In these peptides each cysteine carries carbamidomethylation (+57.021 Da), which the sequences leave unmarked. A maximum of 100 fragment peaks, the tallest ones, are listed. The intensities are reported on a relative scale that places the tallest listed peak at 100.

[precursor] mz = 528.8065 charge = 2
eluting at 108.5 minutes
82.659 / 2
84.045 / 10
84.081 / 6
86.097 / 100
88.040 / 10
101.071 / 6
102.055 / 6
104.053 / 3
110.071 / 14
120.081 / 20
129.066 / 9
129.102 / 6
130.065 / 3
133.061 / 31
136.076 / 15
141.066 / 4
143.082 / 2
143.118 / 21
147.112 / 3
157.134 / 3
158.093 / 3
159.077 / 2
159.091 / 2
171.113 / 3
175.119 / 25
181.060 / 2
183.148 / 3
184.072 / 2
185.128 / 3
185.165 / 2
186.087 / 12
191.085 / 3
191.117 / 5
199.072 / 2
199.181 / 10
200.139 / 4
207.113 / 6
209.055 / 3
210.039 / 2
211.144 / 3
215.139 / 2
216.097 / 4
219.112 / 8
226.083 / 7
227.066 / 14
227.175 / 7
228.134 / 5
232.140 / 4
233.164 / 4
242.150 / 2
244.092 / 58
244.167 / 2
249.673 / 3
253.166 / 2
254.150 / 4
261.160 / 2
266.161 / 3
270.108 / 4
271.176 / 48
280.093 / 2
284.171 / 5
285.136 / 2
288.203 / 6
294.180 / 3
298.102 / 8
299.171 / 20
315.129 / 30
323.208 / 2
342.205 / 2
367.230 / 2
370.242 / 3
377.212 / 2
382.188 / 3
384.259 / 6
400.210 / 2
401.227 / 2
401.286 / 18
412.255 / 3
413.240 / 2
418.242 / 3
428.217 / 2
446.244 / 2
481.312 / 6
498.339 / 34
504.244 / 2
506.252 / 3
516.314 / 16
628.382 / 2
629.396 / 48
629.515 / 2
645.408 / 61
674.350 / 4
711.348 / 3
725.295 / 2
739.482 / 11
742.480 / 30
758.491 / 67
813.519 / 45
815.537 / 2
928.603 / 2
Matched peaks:
* 84.045 = imm Q-NH3
* 86.097 = imm L/I
* 88.040 = a1
* 101.071 = imm Q
* 157.134 = int(AI-CO)
* 158.093 = y1-NH3
* 175.119 = y1
* 185.128 = int(AI)
* 199.181 = int(IL-CO)
* 216.097 = a2
* 226.083 = b2-H2O
* 227.066 = b2-NH3
* 227.175 = int(IL)
* 244.092 = b2
* 271.176 = y2-NH3
* 288.203 = y2
* 298.102 = b3-NH3
* 315.129 = b3
* 342.205 = int(ILD)
* 384.259 = y3-NH3
* 401.286 = y3
* 413.240 = int(AILD)
* 428.217 = b4
* 516.314 = y4
* 629.396 = y5
* 742.480 = y6
* 813.519 = y7
Proposed sequence: DQAILDIIR
Certainty: 99%
Not ruled out: none close
Molecular formula: C46H81N13O15
Calculated mass: 1055.5975 Da
Precursor error: +0.9 ppm
Matched intensity: 51%
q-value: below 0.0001
From protein: Lon protease (lon, A0ABM5LZH6)
Location: 524-532
Taxon: Bacillus atrophaeus
Neutral mass: 1055.598 Da
Residues the ladder does not order: D1-Q2
Likely interfering peptide: AGGIIFPIIR, 2+, precursor 528.83. Ions: b2 129.066, b3 186.087, b4 299.171, b5 412.255, y4 498.339, y5 645.408, y6 758.491, y8 928.603

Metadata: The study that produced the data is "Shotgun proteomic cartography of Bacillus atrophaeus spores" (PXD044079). Biological source: Bacillus atrophaeus ATCC 9372. Sample details: strain: ATCC 9372; material: spores; extract: SDS-PAGE single band, trypsin digest. enzyme=trypsin. Analysis was carried out on Q Exactive HF.